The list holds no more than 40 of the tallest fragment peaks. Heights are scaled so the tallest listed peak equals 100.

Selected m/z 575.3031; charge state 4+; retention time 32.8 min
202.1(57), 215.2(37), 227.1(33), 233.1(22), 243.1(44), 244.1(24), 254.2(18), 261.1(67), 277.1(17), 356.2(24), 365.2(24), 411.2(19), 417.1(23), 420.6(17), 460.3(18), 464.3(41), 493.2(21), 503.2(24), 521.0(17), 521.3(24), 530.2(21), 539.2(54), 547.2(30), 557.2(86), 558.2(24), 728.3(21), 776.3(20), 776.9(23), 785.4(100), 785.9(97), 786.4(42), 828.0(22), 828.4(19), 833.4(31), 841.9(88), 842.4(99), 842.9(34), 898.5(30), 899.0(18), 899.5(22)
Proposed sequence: KVHVTKDMTLEGDDLILEIE (fairly confident)
Precursor error: +0.4 ppm
Bond coverage: 8 of 19
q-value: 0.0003
Protein: Pyruvate carboxylase, mitochondrial (PC, P11498)
Residues: 1159-1178
Order not shown by the fragments: K1-H3, T5-T9, L10-D13, L17-E18, I19-E20
Ions assigned: 261.1 (y_2+); 365.2 (b_3+); 464.3 (b_4+); 503.2 (y_4+); 521.0 (b_9++); 728.3 (b_13++); 776.3 (b_14-H2O++); 785.4 (b_14++); 842.4 (b_15++); 898.5 (b_16++)

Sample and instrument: The sample was prepared from Homo sapiens. Conditions of this sample: strain: HEK293A; material: cells; genotype: co-transfected NTD-RRP1B and CTD-PP1g split TurboID; treatment: biotin labeling; time: 4 h biotin labeling; extract: streptavidin affinity purification, on-bead digestion. The sample was digested using trypsin. Run on LTQ Orbitrap, fragmented with HCD. Fragment m/z values are accurate only to about 0.5.